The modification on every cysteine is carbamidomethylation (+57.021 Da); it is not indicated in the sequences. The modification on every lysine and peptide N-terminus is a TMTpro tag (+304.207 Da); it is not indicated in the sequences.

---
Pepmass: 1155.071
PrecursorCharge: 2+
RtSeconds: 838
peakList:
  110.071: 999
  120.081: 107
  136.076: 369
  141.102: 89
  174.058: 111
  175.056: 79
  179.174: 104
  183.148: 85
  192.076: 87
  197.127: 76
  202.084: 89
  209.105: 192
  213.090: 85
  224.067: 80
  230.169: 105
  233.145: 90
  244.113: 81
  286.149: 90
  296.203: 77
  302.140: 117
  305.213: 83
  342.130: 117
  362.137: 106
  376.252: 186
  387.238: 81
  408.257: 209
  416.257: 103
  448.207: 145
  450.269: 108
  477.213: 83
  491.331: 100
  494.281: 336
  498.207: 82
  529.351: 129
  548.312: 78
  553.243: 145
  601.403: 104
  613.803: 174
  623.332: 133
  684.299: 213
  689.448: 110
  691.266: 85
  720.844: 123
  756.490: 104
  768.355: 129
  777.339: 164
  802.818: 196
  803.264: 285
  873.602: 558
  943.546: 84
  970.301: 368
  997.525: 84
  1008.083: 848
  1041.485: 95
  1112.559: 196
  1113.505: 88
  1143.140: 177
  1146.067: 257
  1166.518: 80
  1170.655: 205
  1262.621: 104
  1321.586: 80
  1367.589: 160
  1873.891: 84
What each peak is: 416.257 y4 | 529.351 y5 +I | 1170.655 y10 | 1873.891 y16 | 1367.589 b9 | 286.149 y3-NH3 | 408.257 a1 | 1146.067 precursor-H2O²⁺ | 305.213 cleaved tag
Assignment: MNSEEEDEVWQVIIGAR [0.90]
Mods: only the fixed ones; Formula: C93[13C]7H158N24[15N]2O34S; Intensity explained: 13%; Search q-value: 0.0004; Taxon: Homo sapiens; Neutral mass: 2308.127 Da; Order not shown by the fragments: N2-D7, E8-V9, W10-V12, I14-R17

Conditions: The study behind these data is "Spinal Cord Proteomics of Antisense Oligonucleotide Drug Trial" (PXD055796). The biological material was derived from Homo sapiens. The sample: run type: fraction series; material: spinal cord tissue; extract: high-pH reversed-phase peptide fraction; fraction: 62. The protease here was trypsin. Fragmentation by HCD; spectra measured on Orbitrap Astral.